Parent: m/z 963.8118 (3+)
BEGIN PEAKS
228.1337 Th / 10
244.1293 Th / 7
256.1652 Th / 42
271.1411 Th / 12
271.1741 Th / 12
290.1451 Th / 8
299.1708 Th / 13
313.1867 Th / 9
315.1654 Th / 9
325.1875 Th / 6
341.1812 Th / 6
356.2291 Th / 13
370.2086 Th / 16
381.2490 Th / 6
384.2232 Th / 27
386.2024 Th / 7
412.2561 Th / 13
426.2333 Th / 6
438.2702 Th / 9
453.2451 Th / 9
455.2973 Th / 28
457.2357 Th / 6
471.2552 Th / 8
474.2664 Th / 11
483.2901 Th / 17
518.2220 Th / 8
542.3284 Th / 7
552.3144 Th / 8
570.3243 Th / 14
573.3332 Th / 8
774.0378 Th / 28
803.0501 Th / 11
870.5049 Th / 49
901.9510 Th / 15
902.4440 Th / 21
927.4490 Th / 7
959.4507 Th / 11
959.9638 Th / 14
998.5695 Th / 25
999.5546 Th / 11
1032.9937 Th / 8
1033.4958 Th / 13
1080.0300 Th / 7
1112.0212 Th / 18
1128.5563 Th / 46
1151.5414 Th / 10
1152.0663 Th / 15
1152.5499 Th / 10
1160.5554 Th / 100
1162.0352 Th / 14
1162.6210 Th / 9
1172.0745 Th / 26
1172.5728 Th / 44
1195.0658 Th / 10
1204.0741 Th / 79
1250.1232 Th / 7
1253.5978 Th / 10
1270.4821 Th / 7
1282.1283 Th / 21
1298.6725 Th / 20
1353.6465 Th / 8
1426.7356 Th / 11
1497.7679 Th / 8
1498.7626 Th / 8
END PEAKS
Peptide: ALAAGVSPGTFDSAM(+15.99)AGAHYQPSIVALDR (high)
Precursor mass error: +0.3 ppm
Intensity explained: 76%
Source protein: Lytic murein transglycosylase (Pden_2510, A1B503)
Organism: Paracoccus denitrificans
Precursor neutral mass: 2888.414 Da
Residues whose order the peaks leave open: A1-A3, G9-T10, S13-M15, G17-A18, H19-Y20, P22-I24, A26-L27, D28-R29
Annotation: 228.1337 [internal AGV] | 244.1293 [internal GVS] | 256.1652 [b3+] | 290.1451 [y2+] | 299.1708 [internal AAGV] | 313.1867 [internal LAAG] | 315.1654 [internal AGVS] | 341.1812 [internal GVSP] | 356.2291 [a5+] | 384.2232 [b5+] | 386.2024 [y3-NH3+] | 426.2333 [internal QPSI] | 455.2973 [a6+] | 457.2357 [y4-NH3+] | 474.2664 [y4+] | 483.2901 [b6+] | 518.2220 [internal PGTFD] | 542.3284 [a7+] | 552.3144 [b7-H2O+] | 570.3243 [b7+] | 573.3332 [y5+] | 870.5049 [y8+] | 901.9510 [y17++] | 959.4507 [y18++] | 998.5695 [y9+] | 1032.9937 [y19++] | 1033.4958 [y19++ isotope] | 1080.0300 [y21-CH4SO++] | 1112.0212 [y21++] | 1128.5563 [y22-CH4SO++] | 1151.5414 [y22-H2O++] | 1160.5554 [y22++] | 1172.0745 [y23-CH4SO++] | 1172.5728 [y23-CH4SO++ isotope] | 1195.0658 [y23-H2O++] | 1204.0741 [y23++] | 1253.5978 [y24++] | 1282.1283 [y25++] | 1298.6725 [y11+] | 1426.7356 [y13+] | 1497.7679 [y14+] | 1498.7626 [y14+ isotope]

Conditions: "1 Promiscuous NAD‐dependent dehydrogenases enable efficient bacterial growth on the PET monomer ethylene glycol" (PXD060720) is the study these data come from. Species of origin: Paracoccus denitrificans SD1. Digestion protease: trypsin. Tandem mass spectra were obtained on Orbitrap Exploris 480 by means of HCD fragmentation.